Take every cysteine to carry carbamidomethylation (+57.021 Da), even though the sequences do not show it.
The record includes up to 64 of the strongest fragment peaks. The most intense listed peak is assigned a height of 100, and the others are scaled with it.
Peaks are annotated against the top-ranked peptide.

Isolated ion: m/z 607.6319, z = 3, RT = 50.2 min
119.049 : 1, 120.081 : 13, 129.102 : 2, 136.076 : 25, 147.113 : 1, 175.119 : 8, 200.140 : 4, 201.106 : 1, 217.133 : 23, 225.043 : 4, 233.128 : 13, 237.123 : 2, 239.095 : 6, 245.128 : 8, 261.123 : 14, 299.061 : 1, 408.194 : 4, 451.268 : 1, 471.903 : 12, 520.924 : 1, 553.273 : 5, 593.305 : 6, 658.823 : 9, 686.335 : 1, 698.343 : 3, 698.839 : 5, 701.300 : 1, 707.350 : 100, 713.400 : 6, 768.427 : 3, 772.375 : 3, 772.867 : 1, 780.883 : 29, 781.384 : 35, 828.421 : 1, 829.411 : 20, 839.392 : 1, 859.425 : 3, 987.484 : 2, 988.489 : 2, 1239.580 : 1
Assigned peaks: 175.119 y1, 451.268 y3, 713.400 y5, 828.421 y6, 593.305 y9 2+, 658.823 y10 2+, 707.350 y11 2+, 471.903 y11 3+, 780.883 y12 2+, 520.924 y12 3+, 829.411 y13 2+, 553.273 y13 3+, 261.123 b2, 408.194 b3, 698.343 y11-H2O 2+, 698.839 y11-NH3 2+, 772.375 y12-NH3 2+, 233.128 a2, 217.133 internal PF-CO, 245.128 internal PF, 701.300 internal PMSNRD, 120.081 Imm-F, 136.076 Imm-Y, 781.384 y12 2+ 13C
Ranked matches: {"YPFPMSNRDYVYLR": "99%"}
Mods: none; Molecular formula: C85H121N21O22S; Monoisotopic mass: 1819.8716 Da; Precursor mass error: +1.3 ppm; Share of listed intensity explained: 91%; Backbone bonds with an ion: 9 of 13; Observed mass: 1819.874 Da

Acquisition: Species: Homo sapiens. Protein cleavage by trypsin. The technique used to fragment the peptides was HCD.